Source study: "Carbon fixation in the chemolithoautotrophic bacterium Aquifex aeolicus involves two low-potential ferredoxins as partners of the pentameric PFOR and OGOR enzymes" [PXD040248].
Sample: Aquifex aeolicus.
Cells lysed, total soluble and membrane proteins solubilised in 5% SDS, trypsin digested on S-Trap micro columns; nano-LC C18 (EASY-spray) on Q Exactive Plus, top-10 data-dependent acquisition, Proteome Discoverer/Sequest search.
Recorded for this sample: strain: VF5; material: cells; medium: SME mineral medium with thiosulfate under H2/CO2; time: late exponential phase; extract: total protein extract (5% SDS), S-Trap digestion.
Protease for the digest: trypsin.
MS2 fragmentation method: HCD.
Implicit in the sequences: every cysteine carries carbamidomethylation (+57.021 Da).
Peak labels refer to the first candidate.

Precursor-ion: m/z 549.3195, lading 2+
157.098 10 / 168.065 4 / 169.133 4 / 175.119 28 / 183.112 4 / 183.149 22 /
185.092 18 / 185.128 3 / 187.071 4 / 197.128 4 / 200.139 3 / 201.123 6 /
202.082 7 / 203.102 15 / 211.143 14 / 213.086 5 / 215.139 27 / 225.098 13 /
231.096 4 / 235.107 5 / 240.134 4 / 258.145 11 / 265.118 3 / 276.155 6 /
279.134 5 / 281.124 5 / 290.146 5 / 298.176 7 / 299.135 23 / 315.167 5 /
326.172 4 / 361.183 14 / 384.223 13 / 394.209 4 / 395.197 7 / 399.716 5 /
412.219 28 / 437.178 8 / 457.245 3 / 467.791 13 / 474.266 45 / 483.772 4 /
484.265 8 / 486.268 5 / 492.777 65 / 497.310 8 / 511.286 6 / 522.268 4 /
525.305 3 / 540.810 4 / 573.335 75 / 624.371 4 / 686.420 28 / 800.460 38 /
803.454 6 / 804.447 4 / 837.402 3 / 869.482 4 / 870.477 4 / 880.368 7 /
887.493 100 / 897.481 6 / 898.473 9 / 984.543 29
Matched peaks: {"y1 +R": 175.119, "y2 +D": 290.146, "y3 +A": 361.183, "y4 +L": 474.266, "y5 +V": 573.335, "y6 +I": 686.420, "y7 +N": 800.460, "y8 +S": 887.493, "y9 +P": 984.543, "y9^2+": 492.777, "b2 +LP": 211.143, "b3 +S": 298.176, "b4 +N": 412.219, "b5 +I": 525.305, "b6 +V": 624.371, "y8-18": 869.482, "y9-18^2+": 483.772, "y9-17^2+": 484.265, "b4-18": 394.209, "a2": 183.149, "a4": 384.223, "a5": 497.310, "parent-17^2+": 540.810, "int PS-28": 157.098, "int PS": 185.092, "int LA": 185.128, "int AD": 187.071, "int SN": 202.082, "int PSN-18": 281.124, "int PSN": 299.135, "int SNI": 315.167, "int PSNIV": 511.286}
Ranking: {"LPSNIVLADR": 0.99}
Calculated mass: 1096.6241 Da
Bonds covered: 9 of 9
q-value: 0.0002
Precursor neutral mass: 1096.624 Da
Peptide ends: one end was not made by the enzyme
Order not fixed by the main ion series: none